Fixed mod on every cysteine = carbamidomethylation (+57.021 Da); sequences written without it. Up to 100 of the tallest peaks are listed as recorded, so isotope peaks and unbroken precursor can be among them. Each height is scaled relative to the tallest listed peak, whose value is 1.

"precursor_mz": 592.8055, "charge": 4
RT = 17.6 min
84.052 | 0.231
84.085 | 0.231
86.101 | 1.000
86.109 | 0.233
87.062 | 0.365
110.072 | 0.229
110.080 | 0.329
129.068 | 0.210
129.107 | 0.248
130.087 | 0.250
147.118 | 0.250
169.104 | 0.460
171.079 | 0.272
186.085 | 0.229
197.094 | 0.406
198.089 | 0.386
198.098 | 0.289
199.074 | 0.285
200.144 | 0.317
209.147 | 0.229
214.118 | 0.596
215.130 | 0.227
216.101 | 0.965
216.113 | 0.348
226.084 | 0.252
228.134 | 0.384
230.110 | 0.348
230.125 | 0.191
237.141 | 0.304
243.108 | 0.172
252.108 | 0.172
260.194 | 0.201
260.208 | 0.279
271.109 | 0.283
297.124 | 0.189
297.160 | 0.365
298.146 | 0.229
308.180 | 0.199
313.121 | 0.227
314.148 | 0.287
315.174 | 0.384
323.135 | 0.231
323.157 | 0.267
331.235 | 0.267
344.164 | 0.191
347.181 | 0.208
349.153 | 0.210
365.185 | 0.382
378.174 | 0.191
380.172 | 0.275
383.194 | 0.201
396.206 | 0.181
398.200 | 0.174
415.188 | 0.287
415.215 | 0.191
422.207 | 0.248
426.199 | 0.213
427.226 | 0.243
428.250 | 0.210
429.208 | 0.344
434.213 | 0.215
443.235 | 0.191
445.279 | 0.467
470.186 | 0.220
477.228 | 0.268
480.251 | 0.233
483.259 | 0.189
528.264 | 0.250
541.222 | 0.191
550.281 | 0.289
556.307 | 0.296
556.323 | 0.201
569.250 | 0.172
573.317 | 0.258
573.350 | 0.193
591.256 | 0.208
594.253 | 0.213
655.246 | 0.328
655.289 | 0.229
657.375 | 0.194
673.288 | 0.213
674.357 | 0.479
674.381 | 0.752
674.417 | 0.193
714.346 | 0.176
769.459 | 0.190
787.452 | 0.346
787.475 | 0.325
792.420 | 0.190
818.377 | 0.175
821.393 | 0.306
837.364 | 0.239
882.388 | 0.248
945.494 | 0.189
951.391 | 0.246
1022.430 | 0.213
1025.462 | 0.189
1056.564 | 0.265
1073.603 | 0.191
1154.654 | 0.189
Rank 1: VNTNINAM[+15.9949]NAHVQSALTQNALK
Conf.: 99%
Alternatives: none
Elemental formula: C98H166N32O34S; Bond coverage: 12 of 21; Protein's organism: Helicobacter pylori; Neutral mass: 2367.193 Da
Identified fragments: 110.072 is Imm-H, 130.087 is y1-NH3, 147.118 is y1, 197.094 is b2-NH3, 214.118 is b2, 260.194 is y2, 297.160 is b3-H2O, 298.146 is b3-NH3, 314.148 is internal QNA, 315.174 is b3, 331.235 is y3, 427.226 is internal QNAL, 428.250 is y4-NH3, 429.208 is b4, 445.279 is y4, 470.186 is internal M[+15.9949]NAH, 556.307 is y5-NH3, 573.350 is y5, 657.375 is y6-NH3, 674.381 is y6, 769.459 is y7-H2O, 787.475 is y7, 821.393 is y15 2+, 1056.564 is y10-NH3, 1073.603 is y10, 1154.654 is y11-H2O

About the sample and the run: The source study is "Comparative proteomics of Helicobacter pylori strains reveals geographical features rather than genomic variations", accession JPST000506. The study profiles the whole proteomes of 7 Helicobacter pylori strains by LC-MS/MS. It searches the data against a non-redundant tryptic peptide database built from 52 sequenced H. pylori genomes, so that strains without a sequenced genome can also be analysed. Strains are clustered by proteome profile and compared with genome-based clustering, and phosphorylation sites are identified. Experimental condition: organism: Helicobacter pylori. The digesting enzyme was trypsin.